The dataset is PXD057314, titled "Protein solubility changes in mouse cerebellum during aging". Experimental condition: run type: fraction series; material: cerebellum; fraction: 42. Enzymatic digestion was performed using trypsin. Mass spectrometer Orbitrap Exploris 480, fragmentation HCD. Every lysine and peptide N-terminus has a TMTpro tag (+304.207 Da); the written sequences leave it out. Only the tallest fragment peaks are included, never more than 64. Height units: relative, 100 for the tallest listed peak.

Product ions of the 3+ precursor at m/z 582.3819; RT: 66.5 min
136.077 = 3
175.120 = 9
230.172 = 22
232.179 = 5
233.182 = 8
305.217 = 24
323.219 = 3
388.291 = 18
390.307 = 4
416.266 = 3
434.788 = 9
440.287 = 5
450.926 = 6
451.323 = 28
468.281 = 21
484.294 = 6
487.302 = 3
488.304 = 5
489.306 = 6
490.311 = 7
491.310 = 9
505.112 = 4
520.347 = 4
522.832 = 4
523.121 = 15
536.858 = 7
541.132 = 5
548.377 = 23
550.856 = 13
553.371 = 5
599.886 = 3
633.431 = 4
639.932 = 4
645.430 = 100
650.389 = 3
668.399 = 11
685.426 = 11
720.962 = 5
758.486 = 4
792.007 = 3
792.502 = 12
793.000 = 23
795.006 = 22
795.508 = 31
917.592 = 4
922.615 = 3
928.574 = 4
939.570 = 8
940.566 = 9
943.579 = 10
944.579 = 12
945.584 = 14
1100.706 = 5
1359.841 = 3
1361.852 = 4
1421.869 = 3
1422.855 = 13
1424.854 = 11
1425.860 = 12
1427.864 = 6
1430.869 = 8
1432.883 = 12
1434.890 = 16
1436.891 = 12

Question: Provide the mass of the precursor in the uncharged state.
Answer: By the relation M = (m/z − 1.00728) × 3, M is 1744.124 Da.

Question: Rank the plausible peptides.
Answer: {"YLSKPPK": "99%"}

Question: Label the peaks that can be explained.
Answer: immonium Y = 136.077; intact tag = 305.217; y3 2+ = 323.219; a1 = 440.287; y1 = 451.323; b1 = 468.281; y2 = 548.377; b4 2+ = 550.856; a2 = 553.371; internal LSK = 633.431; y3 = 645.430; b3-H2O = 650.389; b3 = 668.399; b4 = 1100.706

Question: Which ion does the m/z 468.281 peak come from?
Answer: m/z 468.281 is b1: the first residue (Y), charge 1+.

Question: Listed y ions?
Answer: y1, y2 and y3.